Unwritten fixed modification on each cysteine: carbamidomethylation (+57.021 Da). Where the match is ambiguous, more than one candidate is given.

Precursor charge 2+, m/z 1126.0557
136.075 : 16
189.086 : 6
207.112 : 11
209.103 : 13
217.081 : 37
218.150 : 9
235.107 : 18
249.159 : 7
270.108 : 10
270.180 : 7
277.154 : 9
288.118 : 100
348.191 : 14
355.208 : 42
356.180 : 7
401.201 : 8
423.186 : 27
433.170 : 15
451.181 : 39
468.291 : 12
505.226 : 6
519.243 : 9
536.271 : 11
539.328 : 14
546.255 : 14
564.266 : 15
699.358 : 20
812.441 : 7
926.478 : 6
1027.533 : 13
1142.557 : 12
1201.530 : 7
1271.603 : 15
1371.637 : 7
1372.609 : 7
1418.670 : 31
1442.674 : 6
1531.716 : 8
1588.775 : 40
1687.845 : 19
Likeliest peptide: SEAYLVGLFEDTNLCAIHAK (99%)
Monoisotopic mass: 2250.0991 Da
Error: -1.0 ppm
Explained intensity: 91%
Marked peaks: b3 288.118, y3 355.208, y14 1588.775, b4 451.181, b2 217.081, y12 1418.670, a4 423.186, y6 699.358, y15 1687.845, int. AY 235.107, Imm-Y 136.075, b5 564.266, b4-H2O 433.170, y11 1271.603, b5-H2O 546.255, int. AYL 348.191, y5 539.328, int. HA 209.103, y9 1027.533, y4 468.291, y10 1142.557, a5 536.271, int. AY-CO 207.112, b3-H2O 270.108, int. YL 277.154, y2 218.150, int. LVG 270.180, y7 812.441, int. YL-CO 249.159, a2 189.086, int. LFED 505.226, y8 926.478

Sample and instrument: Sample: Homo sapiens. Experimental condition: clinical group: histologically normal; time: adult; material: B cells; extract: basic reversed-phase peptide fractionation; method: basic reversed-phase fractionation, LTQ Orbitrap Elite; fraction: 19. The technique used to fragment the peptides was HCD.